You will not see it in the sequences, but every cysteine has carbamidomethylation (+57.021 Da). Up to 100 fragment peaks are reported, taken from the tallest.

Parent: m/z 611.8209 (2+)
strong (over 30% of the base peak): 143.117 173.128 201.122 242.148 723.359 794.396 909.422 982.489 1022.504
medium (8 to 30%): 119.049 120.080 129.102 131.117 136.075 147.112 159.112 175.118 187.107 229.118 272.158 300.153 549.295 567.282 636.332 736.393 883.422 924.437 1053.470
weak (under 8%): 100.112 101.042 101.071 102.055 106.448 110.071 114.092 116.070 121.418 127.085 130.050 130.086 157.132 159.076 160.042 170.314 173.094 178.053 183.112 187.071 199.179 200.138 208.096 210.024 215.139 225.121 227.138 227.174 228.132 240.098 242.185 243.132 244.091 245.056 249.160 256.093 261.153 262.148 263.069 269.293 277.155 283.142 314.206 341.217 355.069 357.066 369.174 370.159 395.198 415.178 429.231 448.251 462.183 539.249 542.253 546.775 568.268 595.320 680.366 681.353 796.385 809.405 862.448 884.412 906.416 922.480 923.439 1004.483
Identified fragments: {"y1": 175.118, "y2": 262.148, "y4": 448.251, "y5": 549.295, "y6": 636.332, "y7": 723.359, "y8": 794.396, "y9": 909.422, "y10": 1022.504, "b2": 201.122, "b3": 314.206, "b4": 429.231, "b2-H2O": 183.112, "a2": 173.128, "int. AS": 159.076, "int. SV-CO": 159.112, "int. DA": 187.071, "int. SV": 187.107, "int. IL-CO": 199.179, "int. IL": 227.174, "int. LD": 229.118, "int. LDA": 300.153}
Sequences that fit:
#1 SILDASSTSVSR, probable
Calculated mass: 1221.6201 Da
Precursor error: +5.8 ppm
Matched intensity: 48%
Bond coverage: 9 of 11
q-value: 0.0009
Observed mass: 1221.627 Da
Stretches of unproven order: S1-I2, S9-V10

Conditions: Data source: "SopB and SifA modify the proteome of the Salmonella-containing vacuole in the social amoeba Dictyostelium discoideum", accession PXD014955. The study's record names Dictyostelium discoideum and Salmonella enterica subsp. enterica serovar Typhimurium str. 14028S. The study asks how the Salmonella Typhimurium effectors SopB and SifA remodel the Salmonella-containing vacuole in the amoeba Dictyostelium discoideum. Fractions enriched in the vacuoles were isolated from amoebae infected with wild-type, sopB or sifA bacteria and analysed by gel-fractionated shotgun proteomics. Recorded for this sample: fraction: gel slice 2. The sample was digested using trypsin. Mass spectrometer: Q Exactive. Fragmentation method: HCD.